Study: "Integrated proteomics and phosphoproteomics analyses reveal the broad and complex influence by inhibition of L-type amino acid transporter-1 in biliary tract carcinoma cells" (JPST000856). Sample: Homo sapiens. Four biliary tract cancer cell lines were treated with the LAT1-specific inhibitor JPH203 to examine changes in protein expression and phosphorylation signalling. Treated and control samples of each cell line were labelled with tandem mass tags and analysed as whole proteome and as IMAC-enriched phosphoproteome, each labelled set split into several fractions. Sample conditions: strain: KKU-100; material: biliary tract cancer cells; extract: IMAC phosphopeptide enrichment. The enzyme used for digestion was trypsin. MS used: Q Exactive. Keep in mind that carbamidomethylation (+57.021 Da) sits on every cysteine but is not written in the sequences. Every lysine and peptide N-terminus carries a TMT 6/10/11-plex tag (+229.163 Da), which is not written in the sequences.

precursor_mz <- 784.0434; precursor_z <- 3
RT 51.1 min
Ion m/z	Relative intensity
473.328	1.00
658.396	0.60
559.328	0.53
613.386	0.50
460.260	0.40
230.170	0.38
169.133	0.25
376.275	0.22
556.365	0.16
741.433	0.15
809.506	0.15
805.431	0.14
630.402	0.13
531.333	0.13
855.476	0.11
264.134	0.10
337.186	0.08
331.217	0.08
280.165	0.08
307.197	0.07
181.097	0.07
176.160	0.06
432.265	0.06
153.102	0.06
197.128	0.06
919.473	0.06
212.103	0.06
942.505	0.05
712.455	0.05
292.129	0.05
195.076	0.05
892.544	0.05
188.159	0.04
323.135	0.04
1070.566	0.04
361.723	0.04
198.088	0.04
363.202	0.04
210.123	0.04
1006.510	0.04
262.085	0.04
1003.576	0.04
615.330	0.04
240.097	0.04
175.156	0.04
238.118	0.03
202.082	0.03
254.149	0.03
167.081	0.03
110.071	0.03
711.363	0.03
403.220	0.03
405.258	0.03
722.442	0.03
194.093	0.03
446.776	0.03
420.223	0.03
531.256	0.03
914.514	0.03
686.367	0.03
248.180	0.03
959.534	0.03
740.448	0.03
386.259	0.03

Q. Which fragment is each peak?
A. y2 473.328; b4 658.396; b3 559.328; y4-H3PO4 613.386; b2 460.260; intact tag 230.170; internal-PV-CO 169.133; y1 376.275; y3-H3PO4 556.365; b5-CH4SO 741.433; y6-H3PO4 809.506; b5 805.431; a4 630.402; a3 531.333; b6-CH4SO 855.476; b1 331.217; y4-H3PO4^2 307.197; a2 432.265; internal-PV 197.128; b6 919.473; b7-CH4SO 942.505; y5-H3PO4 712.455; b8-CH4SO 1070.566; b7 1006.510; internal-M[Oxidation]N 262.085; internal-NS 202.082; internal-PVG 254.149; y4 711.363; y6-H3PO4^2 405.258

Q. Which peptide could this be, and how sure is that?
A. {"TEVVM[Oxidation]NSQQT[Phospho]PVGT[Phospho]PK": "95%"}

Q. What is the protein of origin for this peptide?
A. Paralemmin-1 (PALM, O75781), residues 132 to 147.

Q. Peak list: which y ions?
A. y1, y2 and y4.

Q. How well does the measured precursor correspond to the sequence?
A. Error in ppm: -0.4 (calculated m/z 784.0438).